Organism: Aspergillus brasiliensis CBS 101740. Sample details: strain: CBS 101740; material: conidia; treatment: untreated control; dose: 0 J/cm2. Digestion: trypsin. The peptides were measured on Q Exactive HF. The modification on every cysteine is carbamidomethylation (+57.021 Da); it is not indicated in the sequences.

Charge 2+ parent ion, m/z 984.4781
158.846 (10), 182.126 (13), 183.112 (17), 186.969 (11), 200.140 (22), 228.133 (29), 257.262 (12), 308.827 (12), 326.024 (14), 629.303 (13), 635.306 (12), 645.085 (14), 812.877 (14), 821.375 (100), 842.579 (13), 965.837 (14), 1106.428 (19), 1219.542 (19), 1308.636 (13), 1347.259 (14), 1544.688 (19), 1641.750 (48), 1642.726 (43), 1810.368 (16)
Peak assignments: 1106.428 (y9), 1219.542 (y10 +L), 1544.688 (y13 +PEV), 1641.750 (y14 +P), 821.375 (y14++), 228.133 (b2 +QV), 812.877 (y14-NH3++), 200.140 (a2)
Possible peptides:
1) QVVPPEVLEDTWNNGDR - 0.90
PTMs: none
Chemical formula: C85H130N24O30
Calculated mass: 1966.9385 Da
Precursor mass error: +1.6 ppm
Explained intensity: 53%
Bonds covered: 5 of 16
From protein: Beta-lactamase-related domain-containing protein (ASPBRDRAFT_49174, A0A1L9U3N7)
Organism: Aspergillus brasiliensis
Neutral mass: 1966.942 Da